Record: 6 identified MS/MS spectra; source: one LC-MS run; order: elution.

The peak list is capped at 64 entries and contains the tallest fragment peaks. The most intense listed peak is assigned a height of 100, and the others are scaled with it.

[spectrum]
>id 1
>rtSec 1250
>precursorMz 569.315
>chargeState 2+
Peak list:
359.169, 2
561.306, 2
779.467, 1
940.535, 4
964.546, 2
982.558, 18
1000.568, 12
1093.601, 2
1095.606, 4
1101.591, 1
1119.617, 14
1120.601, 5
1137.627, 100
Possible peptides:
1) RSDTRPLRH (prob. 90%)
Fragment matches:
ion	m/z
b3	359.169
y6	779.467
b8-H2O	964.546
b8	982.558
precursor	1137.627

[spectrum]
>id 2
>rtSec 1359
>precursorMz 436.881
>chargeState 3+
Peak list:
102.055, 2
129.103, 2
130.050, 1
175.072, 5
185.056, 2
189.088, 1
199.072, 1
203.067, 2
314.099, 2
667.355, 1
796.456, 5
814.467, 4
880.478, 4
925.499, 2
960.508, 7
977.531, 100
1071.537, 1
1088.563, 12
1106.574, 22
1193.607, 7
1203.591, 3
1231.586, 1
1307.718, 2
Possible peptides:
1) DSEPGRSGGRKY (prob. 90%)
Fragment matches:
ion	m/z
immonium E	102.055
a2	175.072
b2-H2O	185.056
b2	203.067
b3-H2O	314.099
y6	667.355
y8	880.478
y9-NH3	960.508
y9	977.531
y10-H2O	1088.563
y10	1106.574
y11	1193.607

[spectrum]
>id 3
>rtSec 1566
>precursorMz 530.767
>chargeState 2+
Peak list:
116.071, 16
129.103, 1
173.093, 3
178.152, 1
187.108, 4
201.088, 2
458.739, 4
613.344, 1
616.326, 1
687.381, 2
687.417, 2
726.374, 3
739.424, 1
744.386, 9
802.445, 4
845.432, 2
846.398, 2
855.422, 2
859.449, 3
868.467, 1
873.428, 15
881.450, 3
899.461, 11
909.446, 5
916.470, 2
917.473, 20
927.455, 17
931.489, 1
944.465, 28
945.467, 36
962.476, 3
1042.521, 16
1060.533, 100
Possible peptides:
1) EEDKRTSVP (prob. 99%)
Fragment matches:
ion	m/z
y1	116.071
y6	687.417
y7	802.445
b7	846.398
a8	917.473
b8-H2O	927.455
y8	931.489
b8	945.467
precursor	1060.533

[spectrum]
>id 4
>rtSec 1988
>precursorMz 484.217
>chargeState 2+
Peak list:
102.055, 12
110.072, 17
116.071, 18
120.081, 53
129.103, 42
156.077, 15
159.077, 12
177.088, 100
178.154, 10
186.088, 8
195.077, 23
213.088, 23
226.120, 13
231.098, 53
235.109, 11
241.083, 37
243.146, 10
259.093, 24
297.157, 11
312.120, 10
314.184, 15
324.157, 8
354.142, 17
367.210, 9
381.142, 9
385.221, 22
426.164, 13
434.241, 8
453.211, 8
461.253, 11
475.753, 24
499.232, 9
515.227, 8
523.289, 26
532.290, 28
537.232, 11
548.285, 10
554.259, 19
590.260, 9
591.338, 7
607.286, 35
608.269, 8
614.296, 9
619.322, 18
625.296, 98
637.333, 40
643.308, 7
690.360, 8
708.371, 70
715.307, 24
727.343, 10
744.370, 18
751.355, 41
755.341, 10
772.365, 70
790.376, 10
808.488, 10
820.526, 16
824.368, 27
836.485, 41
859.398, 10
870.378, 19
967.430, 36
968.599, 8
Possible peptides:
1) SEHVFDHP (prob. 90%)
Fragment matches:
ion	m/z
immonium E	102.055
immonium H	110.072
y1	116.071
immonium F	120.081
b3	354.142
b4	453.211
y4	515.227
y5	614.296
b6	715.307
y6	751.355
precursor	967.430
Probable co-eluting peptide: EEANKAFSA (2+, m/z 483.73): y2 177.088, b2 259.093, y3 324.157, y5 523.289, y6 637.333, b6 643.308, y7 708.371, b7 790.376

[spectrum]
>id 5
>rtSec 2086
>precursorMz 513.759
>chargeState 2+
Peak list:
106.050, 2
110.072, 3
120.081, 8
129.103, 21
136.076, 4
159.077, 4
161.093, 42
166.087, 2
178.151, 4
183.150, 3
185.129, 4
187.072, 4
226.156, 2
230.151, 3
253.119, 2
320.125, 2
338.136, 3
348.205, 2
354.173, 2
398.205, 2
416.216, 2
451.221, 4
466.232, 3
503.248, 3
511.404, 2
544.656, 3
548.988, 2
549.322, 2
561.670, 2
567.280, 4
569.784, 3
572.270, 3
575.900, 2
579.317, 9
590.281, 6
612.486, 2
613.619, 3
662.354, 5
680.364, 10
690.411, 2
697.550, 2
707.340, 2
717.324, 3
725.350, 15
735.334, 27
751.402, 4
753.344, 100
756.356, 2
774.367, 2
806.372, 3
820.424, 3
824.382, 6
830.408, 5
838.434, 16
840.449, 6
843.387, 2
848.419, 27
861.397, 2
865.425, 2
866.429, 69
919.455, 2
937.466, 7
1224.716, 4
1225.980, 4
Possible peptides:
1) GETKSSYIAA (prob. 99%)
Fragment matches:
ion	m/z
immonium Y	136.076
a2	159.077
y2	161.093
internal IA	185.129
b2	187.072
internal TK	230.151
internal SSY-H2O	320.125
internal SSY	338.136
b4-H2O	398.205
b4	416.216
internal SSYI	451.221
internal KSSY	466.232
b5	503.248
b6-H2O	572.270
b6	590.281
a7	725.350
b7-H2O	735.334
b7	753.344
a8	838.434
y8	840.449
b8-H2O	848.419
b8	866.429
b9-H2O	919.455
b9	937.466

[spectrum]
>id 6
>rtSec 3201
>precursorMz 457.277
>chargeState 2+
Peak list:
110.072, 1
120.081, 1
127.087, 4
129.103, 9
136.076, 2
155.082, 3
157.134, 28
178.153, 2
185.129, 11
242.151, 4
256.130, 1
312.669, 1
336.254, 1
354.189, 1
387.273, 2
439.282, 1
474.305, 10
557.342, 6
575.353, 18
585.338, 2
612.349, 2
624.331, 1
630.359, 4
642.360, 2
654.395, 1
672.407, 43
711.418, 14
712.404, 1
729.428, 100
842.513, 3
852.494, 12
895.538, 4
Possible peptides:
1) ALGPTSLRV (prob. 99%)
Fragment matches:
ion	m/z
internal GP-CO	127.087
internal GP	155.082
a2	157.134
b2	185.129
b3	242.151
internal GPT	256.130
y3	387.273
y4	474.305
y5-H2O	557.342
y5	575.353
y6-H2O	654.395
y6	672.407
y7-H2O	711.418
y7-NH3	712.404
y7	729.428
y8	842.513

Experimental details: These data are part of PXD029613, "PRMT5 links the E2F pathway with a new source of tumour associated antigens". The sample is from Homo sapiens. Sample conditions: strain: HCT116; material: colon cancer cells. Measurement was carried out with no protease digestion. Note that the instrument was Orbitrap Fusion Lumos.